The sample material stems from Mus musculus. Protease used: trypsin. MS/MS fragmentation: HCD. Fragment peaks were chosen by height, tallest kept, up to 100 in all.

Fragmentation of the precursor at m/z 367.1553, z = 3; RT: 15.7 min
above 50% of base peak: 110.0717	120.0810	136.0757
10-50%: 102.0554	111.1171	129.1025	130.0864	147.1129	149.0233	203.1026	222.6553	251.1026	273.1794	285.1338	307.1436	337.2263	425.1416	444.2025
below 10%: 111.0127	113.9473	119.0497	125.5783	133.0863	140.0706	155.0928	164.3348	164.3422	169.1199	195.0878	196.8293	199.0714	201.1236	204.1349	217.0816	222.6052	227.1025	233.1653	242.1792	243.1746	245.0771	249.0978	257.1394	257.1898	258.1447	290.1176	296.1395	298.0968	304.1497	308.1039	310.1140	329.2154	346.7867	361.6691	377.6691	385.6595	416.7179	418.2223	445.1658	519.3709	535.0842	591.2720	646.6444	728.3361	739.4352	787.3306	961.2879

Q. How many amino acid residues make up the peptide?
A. Peptide length = 8 residues.

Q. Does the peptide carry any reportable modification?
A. Yes, the peptide bears carbamidomethylation on C7.

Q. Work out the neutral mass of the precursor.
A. The neutral mass is 1098.444 Da, from (m/z − 1.00728) × 3.

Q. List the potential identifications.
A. TEDYFHC(cam)K
P(correct): 0.95
Close rivals: -

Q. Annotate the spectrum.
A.
mz,ion
110.07,immonium H
120.08,immonium F
136.08,immonium Y
129.10,y_1-18
307.14,y_2
147.11,y_1
130.09,y_1-17
102.06,immonium E
444.20,y_3
203.10,a_2
285.13,internal-FH
298.10,internal-HC(cam)
296.14,y_4(2+)
591.27,y_4
217.08,internal-ED-28
445.17,internal-FHC(cam)
222.61,y_3(2+)
290.12,y_2-17
377.67,y_5(2+)
245.08,internal-ED
257.14,internal-FH-28

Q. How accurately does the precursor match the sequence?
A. The m/z calculates to 367.1553, so the error is 0.0 ppm.

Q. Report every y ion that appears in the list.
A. y1, y2, y3, y4 and y5.